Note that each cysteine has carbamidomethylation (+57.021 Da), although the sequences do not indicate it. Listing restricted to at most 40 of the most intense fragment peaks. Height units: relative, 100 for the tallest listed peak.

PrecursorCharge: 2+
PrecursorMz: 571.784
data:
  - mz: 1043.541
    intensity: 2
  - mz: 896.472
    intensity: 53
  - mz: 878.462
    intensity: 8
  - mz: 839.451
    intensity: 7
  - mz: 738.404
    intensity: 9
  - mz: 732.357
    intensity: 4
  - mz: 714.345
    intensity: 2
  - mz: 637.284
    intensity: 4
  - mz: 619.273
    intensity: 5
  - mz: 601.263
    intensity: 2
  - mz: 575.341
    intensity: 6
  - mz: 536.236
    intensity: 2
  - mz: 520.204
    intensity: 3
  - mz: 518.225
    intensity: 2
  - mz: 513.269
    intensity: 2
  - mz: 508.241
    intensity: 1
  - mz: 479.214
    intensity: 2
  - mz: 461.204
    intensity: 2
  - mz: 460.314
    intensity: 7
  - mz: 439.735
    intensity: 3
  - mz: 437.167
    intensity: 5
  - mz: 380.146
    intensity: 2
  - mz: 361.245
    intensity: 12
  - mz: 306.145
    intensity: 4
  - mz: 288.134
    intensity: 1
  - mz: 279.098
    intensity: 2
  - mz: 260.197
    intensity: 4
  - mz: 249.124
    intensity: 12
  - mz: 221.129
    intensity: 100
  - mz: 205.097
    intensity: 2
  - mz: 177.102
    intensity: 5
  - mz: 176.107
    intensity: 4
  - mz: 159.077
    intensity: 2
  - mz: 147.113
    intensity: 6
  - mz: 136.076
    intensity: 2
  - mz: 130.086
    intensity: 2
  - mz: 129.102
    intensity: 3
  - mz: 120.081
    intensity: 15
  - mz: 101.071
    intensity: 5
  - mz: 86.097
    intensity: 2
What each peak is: y1 at 147.11, y2 at 260.20, y3 at 361.25, y4 at 460.31, y5 at 575.34, y6 at 738.40, y1-18 at 129.10, y1-17 at 130.09, a2 at 249.12, imm. L/I at 86.10, imm. Q at 101.07, imm. Y at 136.08
Proposed peptides:
1. (ac)-YAQYDVTLK | fairly high, 90%
Modifications: acetylation on the N-terminus; Monoisotopic mass: 1141.5655 Da; Matched intensity: 22%; Measured neutral mass: 1141.553 Da

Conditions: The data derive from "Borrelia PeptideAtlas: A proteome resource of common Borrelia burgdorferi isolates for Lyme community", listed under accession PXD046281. Sampled organism(s): Borreliella burgdorferi. Conditions of this sample: run type: fraction series; strain: B31-5A4; extract: total proteome, high pH reversed-phase fractionation; fraction: fraction 2.